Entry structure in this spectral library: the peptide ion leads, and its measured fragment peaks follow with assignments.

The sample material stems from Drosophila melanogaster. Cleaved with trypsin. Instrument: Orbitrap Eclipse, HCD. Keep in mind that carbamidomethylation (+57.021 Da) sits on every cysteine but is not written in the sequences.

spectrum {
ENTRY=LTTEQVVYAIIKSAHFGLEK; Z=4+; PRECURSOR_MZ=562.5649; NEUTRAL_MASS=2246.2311
- 161.007 , 0.061
- 161.714 , 0.042
- 167.055 , 0.102
- 173.080 , 0.402
- 177.112 , 0.138
- 181.618 , 0.079
- 181.765 , 0.045
- 185.092 , 0.082
- 185.128 , 0.049
- 187.144 , 0.221 = a2
- 193.024 , 0.049
- 199.180 , 0.052
- 200.139 , 0.052
- 201.112 , 0.063
- 203.102 , 0.140
- 213.148 , 0.142
- 215.139 , 0.179 = b2
- 217.107 , 0.186
- 218.388 , 0.046
- 227.200 , 1.000
- 231.097 , 0.103
- 235.107 , 0.141
- 239.162 , 0.064
- 240.097 , 0.065
- 240.280 , 0.048
- 241.140 , 0.061
- 261.874 , 0.059
- 277.239 , 0.047
- 325.427 , 0.049
- 327.202 , 0.073 = internal QVV
- 345.153 , 0.172
- 348.191 , 0.085 = internal YAI
- 359.027 , 0.107
- 359.157 , 0.086 = internal TEQ
- 373.186 , 0.226
- 418.995 , 0.097
- 447.261 , 0.064 = internal VYAI
- 458.223 , 0.073 = internal TEQV
- 462.546 , 0.054
- 475.003 , 0.415
- 508.779 , 0.072 = y9(2+)
- 539.633 , 0.068
- 545.259 , 0.311
- 545.304 , 0.085
- 547.141 , 0.068
- 554.864 , 0.053
- 565.320 , 0.115 = y10(2+)
- 593.326 , 0.071 = y5
- 621.859 , 0.116 = y11(2+)
- 657.381 , 0.274 = y12(2+)
- 692.590 , 0.088
- 692.844 , 0.076
- 736.921 , 0.086
- 738.913 , 0.242 = y13(2+)
- 739.413 , 0.297 = y13(2+) isotope
- 788.445 , 0.155 = y14(2+)
- 788.947 , 0.231 = y14(2+) isotope
- 801.431 , 0.130
- 837.980 , 0.130 = y15(2+)
- 870.443 , 0.064 = y8-18
- 888.454 , 0.272 = y8
- 893.994 , 0.105
- 902.010 , 0.143 = y16(2+)
- 967.035 , 0.065
- 1016.552 , 0.203 = y9
- 1129.630 , 0.123 = y10
- 1397.975 , 0.057
- 1939.753 , 0.062
}
Assignment confidence: 99%

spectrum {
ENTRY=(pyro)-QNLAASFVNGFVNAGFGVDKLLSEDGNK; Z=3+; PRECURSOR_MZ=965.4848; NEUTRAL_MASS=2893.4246
- 168.427 , 0.053
- 172.722 , 0.052
- 173.332 , 0.058
- 178.073 , 0.052
- 180.044 , 0.050
- 181.617 , 0.247
- 183.149 , 0.059
- 186.113 , 0.052
- 189.928 , 0.067
- 214.119 , 0.084 = internal VN
- 223.120 , 0.064
- 226.033 , 0.057
- 226.083 , 0.111 = b2
- 227.200 , 0.296
- 239.614 , 0.060
- 244.129 , 0.068 = y2-17
- 291.120 , 0.064
- 306.145 , 0.058 = internal ASF
- 311.171 , 0.318 = a3
- 315.109 , 0.179
- 318.177 , 0.267 = y3
- 330.887 , 0.066
- 333.167 , 0.112
- 336.902 , 0.062
- 339.165 , 1.000 = b3
- 404.207 , 0.065
- 410.202 , 0.943 = b4
- 433.202 , 0.089 = y4
- 481.239 , 0.348 = b5
- 537.532 , 0.066
- 550.261 , 0.187 = b6-18
- 568.273 , 0.080 = b6
- 649.279 , 0.190 = y6
- 697.326 , 0.112 = b7-18
- 715.138 , 0.077
- 762.362 , 0.142 = y7
- 832.923 , 0.107
- 881.943 , 0.121 = y17(2+)
- 906.470 , 0.076
- 947.260 , 0.070
- 984.000 , 0.128 = y19(2+)
- 1003.549 , 0.126 = y9
- 1041.015 , 0.284 = y20(2+)
- 1041.309 , 0.091
- 1082.048 , 0.103 = y21-17(2+)
- 1090.550 , 0.127 = y21(2+)
- 1091.050 , 0.210 = y21(2+) isotope
- 1097.174 , 0.085
- 1118.564 , 0.130 = y10
- 1143.576 , 0.075
- 1156.067 , 0.084
- 1164.084 , 0.107 = y22(2+)
- 1199.082 , 0.098 = y23-17(2+)
- 1207.599 , 0.208 = y23(2+)
- 1243.617 , 0.128
- 1274.651 , 0.176 = y12
- 1275.656 , 0.178 = y12 isotope
- 1461.715 , 0.101 = y14-17
- 1478.744 , 0.229 = y14
- 1549.769 , 0.088 = y15
- 1550.781 , 0.118 = y15 isotope
- 1646.794 , 0.122 = y16-17
- 1663.823 , 0.254 = y16
- 1762.884 , 0.165 = y17
}
Assignment confidence: 99%